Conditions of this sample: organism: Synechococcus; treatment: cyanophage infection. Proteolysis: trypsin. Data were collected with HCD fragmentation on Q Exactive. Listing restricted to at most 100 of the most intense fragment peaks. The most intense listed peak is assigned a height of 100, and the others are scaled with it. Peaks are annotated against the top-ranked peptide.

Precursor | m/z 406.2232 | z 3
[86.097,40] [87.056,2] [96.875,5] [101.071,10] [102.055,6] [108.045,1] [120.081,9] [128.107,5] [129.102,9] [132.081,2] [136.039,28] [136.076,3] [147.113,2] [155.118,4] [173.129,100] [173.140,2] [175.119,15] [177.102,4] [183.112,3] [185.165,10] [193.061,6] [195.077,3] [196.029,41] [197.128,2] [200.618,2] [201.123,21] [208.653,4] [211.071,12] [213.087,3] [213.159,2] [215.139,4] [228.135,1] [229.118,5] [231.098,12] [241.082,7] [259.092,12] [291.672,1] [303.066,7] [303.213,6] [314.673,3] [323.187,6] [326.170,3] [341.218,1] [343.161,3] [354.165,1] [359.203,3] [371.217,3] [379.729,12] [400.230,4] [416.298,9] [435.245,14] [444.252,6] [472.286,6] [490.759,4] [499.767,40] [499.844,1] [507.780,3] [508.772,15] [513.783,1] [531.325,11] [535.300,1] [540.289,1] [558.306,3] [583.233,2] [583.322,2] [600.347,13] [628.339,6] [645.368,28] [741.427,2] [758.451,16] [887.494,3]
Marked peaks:
ion	m/z
immonium L/I	86.097
immonium N	87.056
immonium E	102.055
a2	173.129
y1	175.119
b2-H2O	183.112
b2	201.123
y3 2+	208.653
internal-IN	228.135
internal-VE	229.118
internal-EE-CO	231.098
internal-EE-H2O	241.082
internal-EE	259.092
y2	303.213
y5-NH3 2+	314.673
y5 2+	323.187
internal-IND	343.161
y6-NH3 2+	371.217
y6 2+	379.729
y3	416.298
y7-H2O 2+	435.245
y7 2+	444.252
y8-H2O 2+	499.767
y8 2+	508.772
y4	531.325
y9 2+	558.306
y5-NH3	628.339
y5	645.368
y6-NH3	741.427
y6	758.451
y7	887.494
Potential peptides:
- TVEEINDLKR	0.99
Formula: C51H89N15O19 | Share of listed intensity explained: 65% | Cleavages seen: 9 of 9 | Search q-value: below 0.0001 | Neutral mass: 1215.648 Da | Residues the ladder does not order: none
Likely interfering peptide: VIQISPR [z=2] - b2 213.159, b3 341.218, y3 359.203, y4 472.286, y5 600.347